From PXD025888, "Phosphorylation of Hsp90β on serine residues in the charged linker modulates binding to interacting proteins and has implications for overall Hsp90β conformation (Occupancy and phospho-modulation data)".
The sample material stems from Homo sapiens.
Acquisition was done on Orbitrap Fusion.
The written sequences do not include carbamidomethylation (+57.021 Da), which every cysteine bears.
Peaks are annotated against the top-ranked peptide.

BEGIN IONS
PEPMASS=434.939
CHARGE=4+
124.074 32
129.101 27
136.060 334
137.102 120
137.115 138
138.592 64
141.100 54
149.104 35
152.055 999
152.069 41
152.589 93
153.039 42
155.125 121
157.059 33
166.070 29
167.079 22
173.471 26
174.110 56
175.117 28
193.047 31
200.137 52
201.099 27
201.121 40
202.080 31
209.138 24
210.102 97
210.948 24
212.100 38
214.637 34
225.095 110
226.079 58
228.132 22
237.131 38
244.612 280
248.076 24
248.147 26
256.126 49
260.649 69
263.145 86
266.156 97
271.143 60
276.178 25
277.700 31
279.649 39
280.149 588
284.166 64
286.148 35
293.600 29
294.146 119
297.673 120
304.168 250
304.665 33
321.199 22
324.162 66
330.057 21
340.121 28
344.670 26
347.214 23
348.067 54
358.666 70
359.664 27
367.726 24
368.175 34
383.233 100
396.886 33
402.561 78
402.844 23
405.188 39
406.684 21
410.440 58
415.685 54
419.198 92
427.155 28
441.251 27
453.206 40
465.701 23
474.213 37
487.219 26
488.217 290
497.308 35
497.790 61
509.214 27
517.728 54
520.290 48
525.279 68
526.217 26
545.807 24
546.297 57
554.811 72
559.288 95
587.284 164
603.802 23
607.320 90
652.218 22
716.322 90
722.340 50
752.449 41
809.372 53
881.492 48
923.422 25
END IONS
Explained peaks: 155.125 y1 +K(+8.01) | 284.166 y2 +E | 383.233 y3 +V | 520.290 y4 +H | 260.649 y4²⁺ | 607.320 y5 +S | 722.340 y6 +D | 809.372 y7 +S | 405.188 y7²⁺ | 923.422 y8 +N | 304.168 b2 +R(+10.01)H | 152.589 b2²⁺ | 419.198 b3 +D | 210.102 b3²⁺ | 293.600 b4²⁺ +S(+79.97) | 137.115 y1-H2O | 266.156 y2-H2O | 453.206 y8-H2O²⁺ | 517.728 y9-H2O²⁺ | 201.099 b3-H2O²⁺ | 488.217 b4-H3PO4 | 244.612 b4-H3PO4²⁺ | 587.284 b5-H3PO4 | 294.146 b5-H3PO4²⁺ | 716.322 b6-H3PO4 | 358.666 b6-H3PO4²⁺ | 415.685 b7-H3PO4²⁺ | 276.178 a2 | 410.440 precursor-H3PO4⁴⁺ | 324.162 int(SHV) | 340.121 int(DSH) | 427.155 int(SDSH)
Proposed peptides:
1) R(+10.01)HDS(+79.97)VENSDSHVEK(+8.01), 99%
Elemental formula: C53[13C]12H104N17[15N]6O30P | Backbone bonds with an ion: 11 of 13 | Protein's organism: Homo sapiens | Observed mass: 1735.727 Da